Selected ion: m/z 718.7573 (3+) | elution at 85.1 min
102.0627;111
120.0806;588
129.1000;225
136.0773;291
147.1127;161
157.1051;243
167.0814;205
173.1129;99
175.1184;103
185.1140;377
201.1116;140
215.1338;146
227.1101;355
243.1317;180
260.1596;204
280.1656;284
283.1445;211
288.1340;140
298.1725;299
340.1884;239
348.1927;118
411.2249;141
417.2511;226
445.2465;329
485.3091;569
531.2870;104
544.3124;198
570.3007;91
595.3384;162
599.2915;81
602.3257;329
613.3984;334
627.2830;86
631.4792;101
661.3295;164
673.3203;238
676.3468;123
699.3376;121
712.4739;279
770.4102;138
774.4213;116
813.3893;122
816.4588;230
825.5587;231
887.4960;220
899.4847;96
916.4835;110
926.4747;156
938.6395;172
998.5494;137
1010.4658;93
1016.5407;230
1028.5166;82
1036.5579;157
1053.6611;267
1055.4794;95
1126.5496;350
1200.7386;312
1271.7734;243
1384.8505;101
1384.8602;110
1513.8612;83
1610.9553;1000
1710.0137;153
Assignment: PSLFVPELAFDLLVKPQIK (75%); alternatively PSLFVPELAFDILVKPQIK (20%)
Leucine and isoleucine cannot be told apart here.
Neutral mass: 2153.250 Da
Marked peaks for the leading candidate: 120.0806 -> imm F; 147.1127 -> y1; 167.0814 -> b2-H2O; 280.1656 -> b3-H2O; 298.1725 -> b3; 340.1884 -> internal PEL; 348.1927 -> internal SLF; 411.2249 -> internal PELA; 417.2511 -> a4; 445.2465 -> b4; 485.3091 -> y4; 544.3124 -> b5; 613.3984 -> y5; 673.3203 -> internal PELAFD; 712.4739 -> y6; 770.4102 -> b7; 825.5587 -> y7; 938.6395 -> y8; 1053.6611 -> y9; 1200.7386 -> y10; 1271.7734 -> y11; 1384.8602 -> y12; 1610.9553 -> y14; 1710.0137 -> y15

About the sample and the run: Enzyme used for proteolysis: trypsin.